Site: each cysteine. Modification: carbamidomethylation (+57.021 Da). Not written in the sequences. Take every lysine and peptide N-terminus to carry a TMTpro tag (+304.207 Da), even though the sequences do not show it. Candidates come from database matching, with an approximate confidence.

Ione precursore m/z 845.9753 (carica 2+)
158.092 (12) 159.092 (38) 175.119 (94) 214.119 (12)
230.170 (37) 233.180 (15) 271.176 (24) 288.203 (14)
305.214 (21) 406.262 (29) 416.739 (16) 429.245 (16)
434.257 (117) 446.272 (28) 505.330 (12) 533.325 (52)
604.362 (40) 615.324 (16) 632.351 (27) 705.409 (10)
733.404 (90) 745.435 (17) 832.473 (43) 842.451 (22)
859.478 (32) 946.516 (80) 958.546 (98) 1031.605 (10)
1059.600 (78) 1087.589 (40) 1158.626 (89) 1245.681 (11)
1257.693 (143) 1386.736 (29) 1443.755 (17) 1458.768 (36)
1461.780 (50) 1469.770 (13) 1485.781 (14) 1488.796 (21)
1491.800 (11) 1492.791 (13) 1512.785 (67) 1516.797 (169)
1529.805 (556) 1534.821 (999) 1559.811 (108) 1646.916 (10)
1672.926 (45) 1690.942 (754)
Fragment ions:
158.09  y1-NH3
159.09  immonium W
175.12  y1
271.18  y2-NH3
288.20  y2
305.21  tag ion
406.26  a1
429.25  y4-NH3
434.26  b1
446.27  y4
505.33  a2
533.33  b2
604.36  b3
615.32  y5-NH3
632.35  y5
705.41  a4
733.40  b4
745.44  y6
832.47  b5
842.45  y7-NH3
859.48  y7
946.52  b6
958.55  y8
1031.61  a7
1059.60  b7
1087.59  y9
1158.63  y10
1245.68  b8
1257.69  y11
1690.94  precursor
Matches:
1) EVAEVNLWGTIR: high
Modified residues: only the fixed ones | Elemental formula: C70[13C]7H124N18[15N]2O22 | Share of listed intensity explained: 48% | Bonds covered: 10 of 11 | Species: Python bivittatus | Neutral mass: 1689.936 Da | Residues the ladder does not order: G9-T10

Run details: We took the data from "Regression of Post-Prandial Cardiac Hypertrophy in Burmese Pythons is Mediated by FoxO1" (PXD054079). Material from Python bivittatus was analysed. Conditions of this sample: material: heart ventricle tissue; mixed: pooled feeding timepoints (TMT multiplex). Proteolysis was carried out with trypsin. Measured on Q Exactive HF-X. Multiply charged fragments may be listed at their singly charged m/z, since the data were charge-deconvoluted.